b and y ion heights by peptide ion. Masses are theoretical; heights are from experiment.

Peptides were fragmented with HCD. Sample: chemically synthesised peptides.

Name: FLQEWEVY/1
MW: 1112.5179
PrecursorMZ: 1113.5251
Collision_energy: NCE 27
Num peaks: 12
182.0812 3 y1+
261.1598 21 b2+
281.1496 11 y2+
389.2183 64 b3+
410.1922 3 y3+
518.2609 88 b4+
596.2715 12 y4+
704.3402 59 b5+
725.3141 2 y5+
833.3828 100 b6+
853.3727 4 y6+
932.4512 49 b7+

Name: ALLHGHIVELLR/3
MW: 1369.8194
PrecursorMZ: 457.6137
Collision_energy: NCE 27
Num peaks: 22
175.1190 10 y1+
185.1284 34 b2+
265.6685 1 y4++
288.2030 6 y2+
298.2125 3 b3+
315.1795 14 b6++
371.7216 17 b7++
401.2871 20 y3+
421.2558 7 b8++
435.2714 3 b4+
440.2742 9 y7++
468.7849 23 y8++
485.7771 6 b9++
492.2929 4 b5+
530.3297 77 y4+
537.3143 100 y9++
593.8564 90 y10++
650.3984 11 y11++
742.4822 20 y6+
879.5411 11 y7+
936.5625 27 y8+
970.5469 2 b9+

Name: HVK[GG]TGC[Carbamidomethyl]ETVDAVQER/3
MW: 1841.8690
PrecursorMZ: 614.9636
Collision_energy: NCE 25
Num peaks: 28
175.1190 2 y1+
237.1346 8 b2+
304.1616 3 y2+
399.1898 3 b6++
408.7141 4 y7++
432.2201 15 y3+
459.2380 3 y8++
463.7111 13 b7++
479.2725 4 b3+
514.2349 31 b8++
531.2885 17 y4+
563.7691 11 b9++
580.3202 2 b4+
602.3256 27 y5+
603.7746 2 y10++
621.2826 15 b10++
637.3416 3 b5+
656.8011 7 b11++
706.3354 4 b12++
717.3526 100 y6+
797.3723 7 b6+
803.8781 5 y13++
816.4210 34 y7+
853.4124 3 y14++
917.4687 19 y8+
926.4149 9 b7+
1027.4625 8 b8+
1046.5112 5 y9+

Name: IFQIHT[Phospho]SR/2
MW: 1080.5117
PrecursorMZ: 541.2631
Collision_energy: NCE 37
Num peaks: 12
175.1190 41 y1+
261.1598 63 b2+
262.1510 100 y2+
290.6156 19 y4++
347.1576 12 y5++
389.2183 61 b3+
443.1650 7 y3+
484.7211 18 y7++
502.3024 4 b4+
580.2239 20 y4+
639.3613 4 b5+
693.3080 26 y5+

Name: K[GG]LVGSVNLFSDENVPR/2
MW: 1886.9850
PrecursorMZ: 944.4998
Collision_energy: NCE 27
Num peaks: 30
175.1190 3 y1+
272.1717 39 y2+
356.2292 35 b2+
371.2401 5 y3+
455.2976 82 b3+
485.2831 8 y4+
512.3191 12 b4+
599.3511 13 b5+
614.3256 17 y5+
698.4196 22 b6+
729.3526 8 y6+
766.8888 7 y14++
812.4625 9 b7+
816.3846 36 y7+
823.4308 2 y15++
925.5466 18 b8+
963.4531 48 y8+
1072.6150 12 b9+
1076.5371 18 y9+
1159.6470 2 b10+
1190.5801 51 y10+
1274.6740 5 b11+
1289.6484 20 y11+
1376.6804 18 y12+
1403.7166 2 b12+
1433.7019 100 y13+
1517.7594 2 b13+
1532.7704 67 y14+
1616.8279 10 b14+
1645.8544 7 y15+

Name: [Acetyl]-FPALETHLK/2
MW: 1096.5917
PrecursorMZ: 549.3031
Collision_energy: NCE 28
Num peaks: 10
147.1128 2 y1+
260.1969 1 y2+
287.1390 4 b2+
358.1761 2 b3+
454.7636 100 y8++
498.3035 2 y4+
627.3461 5 y5+
740.4301 9 y6+
811.4672 6 y7+
908.5200 6 y8+

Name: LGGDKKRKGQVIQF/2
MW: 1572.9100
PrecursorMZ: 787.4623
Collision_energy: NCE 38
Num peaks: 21
166.0863 14 y1+
171.1128 13 b2+
228.1343 11 b3+
294.1448 22 y2+
343.1612 12 b4+
470.7880 7 b9++
534.8173 37 b10++
584.3515 100 b11++
616.3853 12 y10++
640.8935 75 b12++
673.8988 7 y11++
704.9228 43 b13++
730.9202 7 y13++
755.4523 7 b7+
883.5472 9 b8+
940.5687 8 b9+
975.5734 12 y8+
1068.6272 26 b10+
1103.6683 16 y9+
1167.6957 20 b11+
1280.7798 19 b12+